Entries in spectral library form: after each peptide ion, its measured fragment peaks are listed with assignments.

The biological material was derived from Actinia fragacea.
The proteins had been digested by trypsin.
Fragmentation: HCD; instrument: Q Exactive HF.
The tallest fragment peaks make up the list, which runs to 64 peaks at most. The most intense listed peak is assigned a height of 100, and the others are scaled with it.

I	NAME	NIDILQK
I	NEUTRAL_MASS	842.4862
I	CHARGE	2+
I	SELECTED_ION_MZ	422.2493
m/z	int [%]	annotation
103.602	5
104.053	5
104.071	24
104.969	5
108.787	4
110.071	5
115.050	30
120.081	10
122.081	16
129.102	11	y1-H2O
130.086	11	y1-NH3
143.118	9
147.112	17	y1
156.076	6
157.133	63
173.080	87
173.128	4
175.118	5
183.112	13
185.128	13
200.138	5	a2
201.122	26
208.871	5
210.585	24
213.097	10
214.106	20
228.134	9	b2
229.117	25
232.117	27
239.150	7
240.133	7
242.149	9
255.143	5
257.160	23	y2-H2O
258.144	28	y2-NH3
275.170	37	y2
276.143	7
285.113	4
300.153	9
303.788	6
342.201	21	int. IDI
342.794	5
343.160	9	b3
386.180	14
388.254	20	y3
404.189	49
445.765	5
472.285	13
501.336	20	y4
571.354	9
599.337	8	y5-NH3
616.363	100	y5
672.397	7
729.445	24	y6
744.449	6
769.397	5
Match confidence: firm, 99%

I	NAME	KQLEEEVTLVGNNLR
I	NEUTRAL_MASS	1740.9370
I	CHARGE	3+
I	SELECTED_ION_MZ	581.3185
m/z	int [%]	annotation
101.071	6	imm. Q
102.055	7	imm. E
104.053	9
110.071	21
114.091	4
120.080	13	b2-H2O++
129.102	15
130.086	9
136.075	11
147.112	12
159.091	4
159.112	100
173.128	6
175.118	10	y1
187.107	33
187.144	6
189.086	11
199.071	4
201.122	5
209.139	17
210.016	6
217.081	23
217.133	8
237.134	14
245.127	4
256.128	6
260.195	5
262.150	7
267.108	8
274.138	5
294.180	4
316.149	6
375.233	7
385.170	10
403.178	5
411.131	5
421.181	4
457.241	4
510.290	5
516.286	5	y4
545.338	38
550.223	9
568.234	21
573.308	39	y5
660.365	40
669.320	10
672.376	32	y6
681.261	6
699.274	22
757.370	13	b6
759.432	34
781.352	7
785.458	9	y7
798.380	10
856.439	5	b7
886.511	5	y8
888.472	14
926.456	11
939.475	13	b8-H2O
945.449	8
957.489	12	b8
975.506	87
1042.495	5
1070.565	4	b9
Match confidence: firm, 99%

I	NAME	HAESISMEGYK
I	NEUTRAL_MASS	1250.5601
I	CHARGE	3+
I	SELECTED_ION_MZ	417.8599
m/z	int [%]	annotation
102.055	16	imm. E
104.053	62	imm. M
110.071	77	imm. H
120.080	17
129.102	100	y1-H2O
130.086	37	y1-NH3
136.075	40	imm. Y
143.081	31
147.112	67	y1
157.133	10
173.128	11	int. SI-CO
175.118	28
181.107	12	a2
183.148	13
186.123	12
191.084	29	int. SM-CO
193.097	16
199.180	13
200.139	24
201.122	22	int. SI
203.065	14
203.595	19
209.102	87	b2
210.878	16
212.599	22
217.081	34	int. ES
219.079	22	int. SM
226.117	30
246.630	11
247.073	12
249.673	15
288.202	15
300.118	44
310.174	17	y2
318.109	12	int. MEG
318.128	9
320.133	28	b3-H2O
338.144	21	b3
359.238	13
366.175	10
367.196	52	y3
401.285	19
407.165	62	b4-H2O
425.175	87	b4
433.222	11
458.305	11
478.226	33	y4-H2O
489.763	12
496.238	65	y4
498.337	86
510.263	11	a5
520.248	25	b5-H2O
538.258	11	b5
587.346	29
607.282	18	b6-H2O
610.281	18
616.315	10
623.299	11
625.289	12	b6
626.429	12
627.278	36	y5
702.375	36
714.308	69	y6
740.472	19
Match confidence: firm, 99%